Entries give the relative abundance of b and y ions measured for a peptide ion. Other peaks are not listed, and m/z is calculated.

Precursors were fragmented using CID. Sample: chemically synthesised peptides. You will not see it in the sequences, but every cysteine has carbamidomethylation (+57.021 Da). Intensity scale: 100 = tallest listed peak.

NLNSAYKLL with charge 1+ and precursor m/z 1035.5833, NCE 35
342.177 (1.0)[b3] 373.281 (3.9)[y3] 429.209 (1.5)[b4] 500.246 (6.3)[b5]
536.344 (6.6)[y4] 607.381 (1.9)[y5] 663.310 (18.3)[b6] 694.413 (3.8)[y6]
791.405 (12.7)[b7] 808.456 (4.2)[y7] 904.489 (100.0)[b8] 921.540 (2.0)[y8]

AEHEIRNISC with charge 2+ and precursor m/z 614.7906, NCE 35
179.048 (4.2)[y1] 201.087 (0.7)[b2] 266.081 (19.2)[y2] 338.146 (6.9)[b3]
379.165 (2.0)[y3] 381.700 (2.9)[y6++] 425.712 (17.8)[b7++] 446.221 (1.9)[y7++]
467.188 (20.5)[b4] 482.254 (11.6)[b8++] 493.208 (3.7)[y4] 514.751 (100.0)[y8++]
525.770 (34.2)[b9++] 579.272 (3.1)[y9++] 580.273 (10.2)[b5] 649.309 (15.9)[y5]
736.374 (5.2)[b6] 762.393 (29.4)[y6] 850.417 (4.5)[b7] 891.435 (20.6)[y7]
963.501 (39.9)[b8] 1028.494 (2.8)[y8] 1050.533 (12.4)[b9]

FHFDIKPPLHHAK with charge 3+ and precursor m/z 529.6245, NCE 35
178.108 (0.3)[y3++] 218.150 (2.7)[y2] 274.119 (1.1)[b4++] 285.135 (66.0)[b2]
303.180 (1.8)[y5++] 351.706 (5.0)[y6++] 355.209 (5.2)[y3] 394.708 (1.5)[b6++]
400.232 (100.0)[y7++] 432.203 (14.8)[b3] 443.235 (12.9)[b7++] 464.280 (7.9)[y8++]
491.761 (2.6)[b8++] 492.268 (7.9)[y4] 520.822 (60.6)[y9++] 547.230 (37.6)[b4]
548.303 (12.4)[b9++] 578.335 (23.3)[y10++] 605.352 (2.6)[y5] 616.832 (4.3)[b10++]
660.314 (27.2)[b5] 685.362 (10.2)[b11++] 702.405 (19.9)[y6] 720.880 (16.4)[b12++]
788.409 (11.7)[b6] 799.457 (56.6)[y7] 885.462 (0.9)[b7] 927.552 (1.3)[y8]
1040.636 (0.1)[y9] 1095.599 (0.2)[b9] 1155.663 (0.1)[y10] 1232.657 (0.4)[b10]

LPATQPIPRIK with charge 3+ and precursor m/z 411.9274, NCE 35
147.113 (0.5)[y1] 211.144 (7.7)[b2] 257.179 (3.4)[y4++] 260.197 (0.4)[y2]
282.181 (1.4)[b3] 362.247 (7.1)[y6++] 383.229 (1.1)[b4] 426.277 (0.6)[y7++]
476.801 (3.6)[y8++] 487.793 (1.5)[b9++] 511.287 (28.6)[b5] 512.319 (64.9)[y9++]
513.351 (100.0)[y4] 544.335 (1.8)[b10++] 560.846 (67.1)[y10++] 608.340 (11.9)[b6]
626.435 (0.4)[y5] 721.424 (0.7)[b7] 723.488 (4.0)[y6] 851.546 (0.1)[y7]
952.594 (0.1)[y8]

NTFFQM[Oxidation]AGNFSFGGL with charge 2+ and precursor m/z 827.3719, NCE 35
246.145 (5.3)[y3] 363.166 (10.6)[b3] 393.213 (13.0)[y4] 480.245 (32.7)[y5]
510.235 (22.8)[b4] 627.314 (35.4)[y6] 638.293 (30.5)[b5] 741.357 (16.8)[y7]
785.329 (35.5)[b6] 798.378 (100.0)[y8] 856.366 (21.8)[b7] 869.415 (32.4)[y9]
913.387 (9.8)[b8] 1016.451 (33.8)[y10] 1027.430 (18.3)[b9] 1144.509 (30.3)[y11]
1174.499 (42.0)[b10] 1261.531 (17.5)[b11] 1291.578 (14.8)[y12] 1408.599 (79.0)[b12]
1438.646 (0.3)[y13] 1465.620 (1.5)[b13] 1522.642 (1.4)[b14]

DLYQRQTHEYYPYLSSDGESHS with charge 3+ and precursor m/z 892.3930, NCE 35
316.120 (0.4)[y6++] 330.141 (1.9)[y3] 338.674 (0.5)[b5++] 392.182 (0.8)[b3]
403.152 (0.6)[y8++] 453.227 (0.3)[b7++] 459.183 (0.3)[y4] 516.205 (7.4)[y5]
520.240 (1.0)[b4] 521.757 (7.5)[b8++] 541.225 (0.7)[y10++] 586.278 (43.1)[b9++]
589.752 (8.9)[y11++] 631.232 (3.1)[y6] 667.810 (78.5)[b10++] 671.283 (6.0)[y12++]
676.341 (4.1)[b5] 718.264 (10.7)[y7] 749.341 (100.0)[b11++] 752.815 (1.9)[y13++]
797.868 (12.0)[b12++] 804.400 (7.6)[b6] 805.296 (23.7)[y8] 817.336 (5.3)[y14++]
879.400 (11.7)[b13++] 885.866 (0.2)[y15++] 905.448 (6.2)[b7] 918.380 (11.8)[y9]
935.942 (13.4)[b14++] 936.390 (13.7)[y16++] 979.458 (6.3)[b15++] 1000.419 (1.3)[y17++]
1022.974 (2.6)[b16++] 1042.506 (6.0)[b8] 1078.469 (2.6)[y18++] 1080.487 (16.7)[b17++]
1081.443 (11.3)[y10] 1108.998 (1.2)[b18++] 1142.499 (2.4)[y19++] 1171.549 (3.7)[b9]
1173.519 (12.5)[b19++] 1178.496 (72.7)[y11] 1217.035 (6.2)[b20++] 1224.030 (1.2)[y20++]
1280.572 (0.7)[y21++] 1285.565 (0.4)[b21++] 1334.612 (6.7)[b10] 1341.559 (10.5)[y12]
1497.676 (10.6)[b11] 1504.623 (3.9)[y13] 1633.665 (1.6)[y14] 1870.876 (0.1)[b14]
1871.772 (0.1)[y16]

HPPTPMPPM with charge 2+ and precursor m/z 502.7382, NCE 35
150.058 (1.0)[y1] 217.113 (1.5)[b4++] 235.119 (2.2)[b2] 247.111 (9.2)[y2]
331.160 (0.7)[b6++] 332.172 (0.4)[b3] 344.164 (100.0)[y3] 379.686 (5.0)[b7++]
433.219 (17.6)[b4] 475.204 (29.9)[y4] 530.272 (0.3)[b5] 572.257 (15.3)[y5]
661.313 (93.2)[b6] 673.305 (0.5)[y6] 758.365 (6.1)[b7] 770.358 (0.8)[y7]
855.418 (2.2)[b8] 867.410 (0.2)[y8]

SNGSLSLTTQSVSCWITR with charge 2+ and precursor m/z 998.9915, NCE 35
346.136 (2.2)[b4] 389.251 (8.2)[y3] 459.220 (3.6)[b5] 546.252 (6.5)[b6]
575.330 (27.5)[y4] 619.303 (3.1)[y10++] 659.336 (9.2)[b7] 726.369 (5.6)[y12++]
735.361 (40.7)[y5] 760.384 (5.6)[b8] 822.393 (100.0)[y6] 826.427 (11.2)[y14++]
861.431 (16.0)[b9] 869.943 (15.9)[y15++] 898.454 (22.4)[y16++] 921.461 (25.2)[y7]
955.475 (27.1)[y17++] 1008.493 (62.1)[y8] 1076.522 (9.2)[b11] 1136.552 (33.0)[y9]
1175.590 (15.0)[b12] 1237.599 (64.2)[y10] 1262.622 (12.1)[b13] 1338.647 (71.3)[y11]
1422.653 (6.6)[b14] 1451.731 (23.1)[y12] 1538.763 (32.8)[y13] 1608.732 (7.6)[b15]
1651.847 (2.8)[y14] 1721.816 (6.7)[b16] 1738.879 (4.8)[y15] 1795.901 (0.5)[y16]
1822.864 (9.4)[b17]

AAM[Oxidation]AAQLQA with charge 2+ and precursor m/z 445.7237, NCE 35
143.081 (1.3)[b2] 218.114 (17.9)[y2] 290.117 (7.2)[b3] 331.198 (61.9)[y3]
361.154 (20.3)[b4] 432.191 (100.0)[b5] 459.256 (55.0)[y4] 530.293 (10.6)[y5]
560.250 (98.0)[b6] 601.330 (18.9)[y6] 673.334 (33.4)[b7] 748.366 (1.8)[y7]
801.392 (13.2)[b8] 819.403 (2.3)[y8]

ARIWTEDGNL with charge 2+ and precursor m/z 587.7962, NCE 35
228.146 (32.6)[b2] 246.145 (3.5)[y2] 303.166 (3.9)[y3] 341.230 (12.7)[b3]
379.203 (3.8)[b6++] 418.193 (12.0)[y4] 436.717 (5.1)[b7++] 465.227 (7.0)[b8++]
522.249 (100.0)[b9++] 527.309 (50.7)[b4] 547.236 (13.6)[y5] 552.278 (9.2)[y9++]
628.357 (21.9)[b5] 648.284 (31.7)[y6] 757.399 (31.6)[b6] 834.363 (7.4)[y7]
872.426 (19.7)[b7] 929.448 (14.1)[b8] 947.447 (10.8)[y8] 1043.490 (19.7)[b9]

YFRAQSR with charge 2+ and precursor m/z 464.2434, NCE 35
175.119 (67.4)[y1] 231.127 (1.6)[y4++] 262.151 (38.5)[y2] 309.178 (37.2)[y5++]
311.139 (39.8)[b2] 333.672 (4.0)[b5++] 377.188 (6.9)[b6++] 382.712 (45.3)[y6++]
390.210 (46.6)[y3] 461.247 (13.2)[y4] 467.240 (11.6)[b3] 538.277 (21.2)[b4]
617.348 (14.2)[y5] 666.336 (88.7)[b5] 753.368 (100.0)[b6] 764.416 (6.8)[y6]

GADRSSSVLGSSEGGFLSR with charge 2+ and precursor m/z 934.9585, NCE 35
375.235 (1.1)[y3] 400.194 (3.8)[b4] 437.225 (0.9)[b9++] 470.230 (4.6)[y9++]
487.226 (2.1)[b5] 509.252 (0.7)[b11++] 522.303 (4.7)[y4] 552.768 (1.0)[b12++]
555.283 (2.3)[y11++] 574.258 (3.9)[b6] 579.325 (5.6)[y5] 617.289 (4.5)[b13++]
636.346 (34.3)[y6] 648.333 (2.7)[y13++] 661.290 (3.8)[b7] 674.310 (2.6)[b15++]
735.365 (5.8)[y15++] 760.358 (10.9)[b8] 765.389 (7.7)[y7] 804.387 (17.1)[b17++]
813.416 (100.0)[y16++] 847.903 (8.0)[b18++] 852.421 (20.5)[y8] 870.929 (75.2)[y17++]
873.442 (24.3)[b9] 906.448 (52.9)[y18++] 930.464 (0.4)[b10] 939.453 (2.6)[y9]
996.474 (19.8)[y10] 1017.496 (5.2)[b11] 1104.528 (6.5)[b12] 1109.559 (18.8)[y11]
1208.627 (8.3)[y12] 1233.571 (24.5)[b13] 1290.592 (3.8)[b14] 1295.659 (9.5)[y13]
1347.614 (2.9)[b15] 1382.691 (12.3)[y14] 1469.723 (13.4)[y15] 1494.682 (2.5)[b16]
1607.766 (3.5)[b17] 1625.824 (0.3)[y16] 1694.798 (7.2)[b18]

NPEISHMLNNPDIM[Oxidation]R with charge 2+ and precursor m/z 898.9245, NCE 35
322.154 (5.7)[y2] 341.146 (25.8)[b3] 405.184 (0.6)[b7++] 435.238 (51.8)[y3]
438.206 (3.3)[y7++] 454.230 (21.7)[b4] 494.748 (0.5)[y8++] 541.262 (13.8)[b5]
550.265 (5.5)[y4] 560.268 (1.0)[y9++] 575.769 (1.1)[b10++] 628.797 (11.4)[y10++]
647.318 (93.7)[y5] 672.313 (12.4)[y11++] 678.321 (29.6)[b6] 728.855 (48.2)[y12++]
738.351 (0.8)[b13++] 761.361 (86.9)[y6] 793.377 (71.0)[y13++] 809.361 (100.0)[b7]
841.903 (82.9)[y14++] 875.404 (80.4)[y7] 922.445 (55.0)[b8] 988.488 (98.6)[y8]
1036.488 (54.8)[b9] 1119.529 (88.5)[y9] 1150.531 (80.3)[b10] 1247.584 (7.5)[b11]
1256.587 (61.8)[y10] 1343.620 (97.2)[y11] 1362.611 (61.6)[b12] 1456.703 (25.8)[y12]
1475.695 (10.5)[b13] 1585.746 (4.4)[y13] 1622.730 (9.8)[b14] 1682.799 (0.2)[y14]